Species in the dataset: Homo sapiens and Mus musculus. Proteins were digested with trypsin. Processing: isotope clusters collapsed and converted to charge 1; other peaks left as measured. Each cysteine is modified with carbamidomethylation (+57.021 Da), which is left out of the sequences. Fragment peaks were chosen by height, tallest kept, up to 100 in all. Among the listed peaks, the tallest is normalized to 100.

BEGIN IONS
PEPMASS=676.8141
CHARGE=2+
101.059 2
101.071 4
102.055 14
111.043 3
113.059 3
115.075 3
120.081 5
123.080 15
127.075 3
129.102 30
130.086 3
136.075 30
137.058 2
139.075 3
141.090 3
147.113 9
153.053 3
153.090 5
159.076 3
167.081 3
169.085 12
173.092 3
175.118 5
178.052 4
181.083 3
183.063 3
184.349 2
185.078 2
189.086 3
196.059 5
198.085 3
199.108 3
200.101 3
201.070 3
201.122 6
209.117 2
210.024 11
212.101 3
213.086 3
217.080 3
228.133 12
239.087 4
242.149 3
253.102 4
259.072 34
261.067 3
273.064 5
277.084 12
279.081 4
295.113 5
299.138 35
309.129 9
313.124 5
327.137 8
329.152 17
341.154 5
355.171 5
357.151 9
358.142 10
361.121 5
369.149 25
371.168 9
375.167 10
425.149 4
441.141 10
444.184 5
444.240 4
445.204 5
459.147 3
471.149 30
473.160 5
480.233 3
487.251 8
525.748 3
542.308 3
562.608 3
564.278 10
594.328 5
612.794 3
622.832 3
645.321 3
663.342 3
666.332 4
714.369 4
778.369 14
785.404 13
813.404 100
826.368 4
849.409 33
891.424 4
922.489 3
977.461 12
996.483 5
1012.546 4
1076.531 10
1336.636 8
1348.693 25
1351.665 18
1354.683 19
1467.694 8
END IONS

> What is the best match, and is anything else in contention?
EM[Oxidation]VQADVELM[Oxidation]R
Estimated confidence: near certain

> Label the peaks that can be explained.
mz,ion
101.07,Imm-Q
102.06,a1
175.12,y1
213.09,b2-CH4SO
259.07,b2-H2O
277.08,b2
358.14,b3-H2O
480.23,y8-H2O²⁺
564.28,y4
663.34,y5
714.37,y6-CH4SO
778.37,y6
785.40,y7-CH4SO
849.41,y7
977.46,y8
1076.53,y9

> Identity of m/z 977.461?
For m/z 977.461, the assignment is y8: the last 8 residues (QADVELMR), charge 1+.

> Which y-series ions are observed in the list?
y1, y4, y5, y6, y7, y8 and y9.